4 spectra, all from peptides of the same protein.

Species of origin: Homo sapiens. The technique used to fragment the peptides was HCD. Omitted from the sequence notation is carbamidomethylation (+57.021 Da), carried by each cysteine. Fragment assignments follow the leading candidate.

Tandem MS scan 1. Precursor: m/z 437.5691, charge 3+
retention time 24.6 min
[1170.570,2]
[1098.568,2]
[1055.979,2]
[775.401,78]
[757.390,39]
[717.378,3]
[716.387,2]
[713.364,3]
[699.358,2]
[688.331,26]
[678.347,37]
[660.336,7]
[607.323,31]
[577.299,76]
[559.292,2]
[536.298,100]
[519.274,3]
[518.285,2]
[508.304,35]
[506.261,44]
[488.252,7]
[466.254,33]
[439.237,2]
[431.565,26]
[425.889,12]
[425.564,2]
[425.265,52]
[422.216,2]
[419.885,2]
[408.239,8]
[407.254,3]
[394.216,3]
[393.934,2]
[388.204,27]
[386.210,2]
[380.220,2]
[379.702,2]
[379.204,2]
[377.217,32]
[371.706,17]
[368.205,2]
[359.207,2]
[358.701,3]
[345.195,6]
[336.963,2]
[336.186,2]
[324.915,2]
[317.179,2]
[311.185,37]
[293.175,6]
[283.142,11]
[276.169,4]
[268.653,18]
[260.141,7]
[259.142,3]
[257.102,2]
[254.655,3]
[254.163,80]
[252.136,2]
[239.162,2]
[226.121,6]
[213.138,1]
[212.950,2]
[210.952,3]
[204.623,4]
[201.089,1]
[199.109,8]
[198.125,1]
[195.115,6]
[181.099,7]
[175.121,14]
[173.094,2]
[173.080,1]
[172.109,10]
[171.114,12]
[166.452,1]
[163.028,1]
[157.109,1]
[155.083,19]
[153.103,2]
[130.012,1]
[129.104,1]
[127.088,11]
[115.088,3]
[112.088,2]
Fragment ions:
175.121	y1
276.169	y2
377.217	y3
506.261	y4
577.299	y5
678.347	y6
775.401	y7
388.204	y7 2+
254.163	b2
311.185	b3
408.239	b4
204.623	b4 2+
536.298	b5
268.653	b5 2+
317.179	b6 2+
157.109	y1-H2O
259.142	y2-NH3
359.207	y3-H2O
488.252	y4-H2O
559.292	y5-H2O
660.336	y6-H2O
757.390	y7-H2O
293.175	b3-H2O
518.285	b5-H2O
519.274	b5-NH3
260.141	b5-NH3 2+
716.387	b7-H2O
717.378	b7-NH3
358.701	b7-H2O 2+
394.216	b8-H2O 2+
508.304	a5
431.565	p-H2O 3+
127.088	int PG-CO
155.083	int PG
171.114	int PT-CO
173.094	int TA
181.099	int PT-H2O
198.125	int PQ-CO
199.109	int PT
201.089	int AE
226.121	int PQ
252.136	int PGP
283.142	int GPQ
112.088	Imm-R-NH3
Leading candidate: RPGPQPTAETTR
Posterior probability: 0.99
Close rivals: nothing close

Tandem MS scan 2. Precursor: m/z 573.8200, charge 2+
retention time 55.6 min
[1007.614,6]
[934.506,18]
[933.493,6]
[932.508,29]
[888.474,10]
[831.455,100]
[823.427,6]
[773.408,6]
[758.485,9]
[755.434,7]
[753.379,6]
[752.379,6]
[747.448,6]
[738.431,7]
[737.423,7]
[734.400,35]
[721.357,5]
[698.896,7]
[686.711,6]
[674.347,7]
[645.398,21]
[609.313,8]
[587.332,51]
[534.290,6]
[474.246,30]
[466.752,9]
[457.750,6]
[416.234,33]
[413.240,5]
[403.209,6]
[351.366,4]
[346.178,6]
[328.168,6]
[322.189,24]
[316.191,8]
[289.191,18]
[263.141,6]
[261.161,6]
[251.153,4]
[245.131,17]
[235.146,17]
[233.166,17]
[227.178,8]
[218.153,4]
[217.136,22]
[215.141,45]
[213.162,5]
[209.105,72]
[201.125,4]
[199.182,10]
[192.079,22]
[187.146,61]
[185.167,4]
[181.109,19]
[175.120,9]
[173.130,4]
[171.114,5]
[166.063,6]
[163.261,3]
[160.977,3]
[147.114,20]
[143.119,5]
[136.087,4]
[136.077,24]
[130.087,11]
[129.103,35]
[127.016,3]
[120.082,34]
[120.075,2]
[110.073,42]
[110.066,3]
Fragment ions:
175.120	y1
403.209	y3
474.246	y4
587.332	y5
734.400	y6
831.455	y7
416.234	y7 2+
932.508	y8
466.752	y8 2+
215.141	b2
316.191	b3
413.240	b4
457.750	y8-H2O 2+
187.146	a2
217.136	int PF-CO
233.166	int FL-CO
245.131	int PF
261.161	int FL
328.168	int TPF-H2O
346.178	int TPF
120.082	Imm-F
Leading candidate: TLTPFLANNR
Posterior probability: 0.99
Close rivals: nothing close

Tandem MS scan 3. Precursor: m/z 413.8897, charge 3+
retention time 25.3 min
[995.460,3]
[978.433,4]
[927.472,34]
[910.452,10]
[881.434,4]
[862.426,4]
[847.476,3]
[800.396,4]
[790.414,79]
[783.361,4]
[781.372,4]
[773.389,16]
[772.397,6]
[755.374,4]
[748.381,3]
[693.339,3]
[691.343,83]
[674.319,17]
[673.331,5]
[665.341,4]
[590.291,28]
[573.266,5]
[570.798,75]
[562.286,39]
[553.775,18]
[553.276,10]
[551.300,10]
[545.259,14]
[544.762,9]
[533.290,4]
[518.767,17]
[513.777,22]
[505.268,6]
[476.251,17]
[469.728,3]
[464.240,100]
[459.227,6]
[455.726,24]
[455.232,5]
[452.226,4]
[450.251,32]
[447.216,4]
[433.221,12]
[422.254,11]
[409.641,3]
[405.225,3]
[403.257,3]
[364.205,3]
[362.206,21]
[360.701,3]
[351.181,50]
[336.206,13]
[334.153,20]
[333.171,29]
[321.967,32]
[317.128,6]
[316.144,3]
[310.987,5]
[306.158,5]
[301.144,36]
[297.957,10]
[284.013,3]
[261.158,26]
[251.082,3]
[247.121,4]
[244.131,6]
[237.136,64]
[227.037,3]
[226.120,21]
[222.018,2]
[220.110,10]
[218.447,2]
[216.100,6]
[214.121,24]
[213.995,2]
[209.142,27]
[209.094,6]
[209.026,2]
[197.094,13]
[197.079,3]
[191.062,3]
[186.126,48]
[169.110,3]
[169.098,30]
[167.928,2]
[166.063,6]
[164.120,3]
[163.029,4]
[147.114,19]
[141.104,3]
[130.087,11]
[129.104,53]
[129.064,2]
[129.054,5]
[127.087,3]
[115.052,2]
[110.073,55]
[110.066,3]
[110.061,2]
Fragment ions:
147.114	y1
261.158	y2
362.206	y3
476.251	y4
590.291	y5
691.343	y6
790.414	y7
927.472	y8
464.240	y8 2+
513.777	y9 2+
570.798	y10 2+
214.121	b2
450.251	b4
129.104	y1-H2O
130.087	y1-NH3
244.131	y2-NH3
459.227	y4-NH3
573.266	y5-NH3
673.331	y6-H2O
674.319	y6-NH3
772.397	y7-H2O
773.389	y7-NH3
910.452	y8-NH3
455.232	y8-H2O 2+
455.726	y8-NH3 2+
562.286	y10-NH3 2+
197.094	b2-NH3
433.221	b4-NH3
186.126	a2
422.254	a4
209.142	int VH-CO
216.100	int TN
237.136	int VH
336.206	int VHV
351.181	int NVH
452.226	int HVTN
110.073	Imm-H
Leading candidate: VNVHVTNNTNK
Posterior probability: 0.99
Close rivals: nothing close

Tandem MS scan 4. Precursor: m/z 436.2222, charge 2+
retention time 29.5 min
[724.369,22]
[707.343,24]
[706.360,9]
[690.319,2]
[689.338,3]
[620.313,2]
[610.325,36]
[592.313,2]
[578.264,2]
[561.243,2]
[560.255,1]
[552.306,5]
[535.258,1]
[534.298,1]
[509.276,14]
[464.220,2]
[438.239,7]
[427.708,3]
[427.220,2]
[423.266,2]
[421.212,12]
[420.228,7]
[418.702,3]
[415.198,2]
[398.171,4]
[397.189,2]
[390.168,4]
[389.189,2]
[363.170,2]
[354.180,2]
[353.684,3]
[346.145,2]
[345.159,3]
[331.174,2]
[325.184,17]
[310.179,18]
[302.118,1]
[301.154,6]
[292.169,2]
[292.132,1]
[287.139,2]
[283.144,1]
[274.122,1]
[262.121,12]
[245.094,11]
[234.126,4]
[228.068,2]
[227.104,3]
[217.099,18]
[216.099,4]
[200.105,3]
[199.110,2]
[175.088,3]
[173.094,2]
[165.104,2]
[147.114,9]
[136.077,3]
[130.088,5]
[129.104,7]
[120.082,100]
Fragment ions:
147.114	y1
310.179	y2
438.239	y3
509.276	y4
610.325	y5
724.369	y6
262.121	b2
363.170	b3
129.104	y1-H2O
130.088	y1-NH3
292.169	y2-H2O
420.228	y3-H2O
421.212	y3-NH3
592.313	y5-H2O
706.360	y6-H2O
707.343	y6-NH3
353.684	y6-H2O 2+
245.094	b2-NH3
345.159	b3-H2O
346.145	b3-NH3
234.126	a2
427.220	p-H2O 2+
427.708	p-NH3 2+
173.094	int TA
200.105	int AQ
216.099	int NT
283.144	int TAQ-H2O
287.139	int NTA
292.132	int QY
301.154	int TAQ
415.198	int NTAQ
464.220	int TAQY
120.082	Imm-F
136.077	Imm-Y
Leading candidate: FNTAQYK
Posterior probability: 0.99
Close rivals: nothing close

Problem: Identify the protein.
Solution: Beta-arrestin-1 (ARRB1, P49407).

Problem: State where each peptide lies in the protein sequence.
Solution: RPGPQPTAETTR (177-188), VNVHVTNNTNK (216-226), FNTAQYK (244-250), TLTPFLANNR (273-282).

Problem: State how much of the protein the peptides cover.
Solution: 40 of 418 residues covered (10%).